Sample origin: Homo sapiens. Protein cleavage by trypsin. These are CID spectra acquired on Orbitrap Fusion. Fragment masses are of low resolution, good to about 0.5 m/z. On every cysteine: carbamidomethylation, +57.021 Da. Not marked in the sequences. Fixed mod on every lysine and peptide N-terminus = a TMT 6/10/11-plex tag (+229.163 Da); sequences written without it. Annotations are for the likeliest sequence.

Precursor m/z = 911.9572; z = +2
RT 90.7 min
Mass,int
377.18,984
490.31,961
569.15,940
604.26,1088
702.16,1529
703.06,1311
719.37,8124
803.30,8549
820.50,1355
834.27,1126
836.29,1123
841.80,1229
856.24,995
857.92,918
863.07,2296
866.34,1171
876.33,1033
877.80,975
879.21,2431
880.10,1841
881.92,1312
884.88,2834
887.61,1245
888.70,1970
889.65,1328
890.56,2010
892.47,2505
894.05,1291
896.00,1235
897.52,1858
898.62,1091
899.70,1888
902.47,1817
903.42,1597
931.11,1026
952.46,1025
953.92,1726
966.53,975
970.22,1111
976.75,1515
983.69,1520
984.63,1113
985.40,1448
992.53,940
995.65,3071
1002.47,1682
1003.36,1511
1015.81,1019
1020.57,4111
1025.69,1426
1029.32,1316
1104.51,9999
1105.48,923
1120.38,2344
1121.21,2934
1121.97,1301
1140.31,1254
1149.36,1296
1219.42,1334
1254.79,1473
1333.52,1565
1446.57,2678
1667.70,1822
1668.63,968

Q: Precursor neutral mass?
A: A neutral mass of 1821.900 Da follows from (m/z − 1.00728) × 2.

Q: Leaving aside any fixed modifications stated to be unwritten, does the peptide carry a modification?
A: Negative.

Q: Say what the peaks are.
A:
- y9, 1104.51
- y6, 803.30
- b4, 719.37
- b7, 1020.57
- y12, 1446.57
- b7-H2O, 1002.47
- y11, 1333.52
- y8-H2O, 985.40
- b5, 820.50
- y10, 1219.42
- b3, 604.26
- b1, 377.18
- b2, 490.31
- y4, 569.15
- a7, 992.53
- y9 isotope, 1105.48

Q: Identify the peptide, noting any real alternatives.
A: {"FLNDTSLPHSCFR": "very high"}

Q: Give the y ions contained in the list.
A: y4, y6, y9, y10, y11 and y12.

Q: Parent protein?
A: Unconventional myosin-Ib (MYO1B, O43795), residues 499 to 511.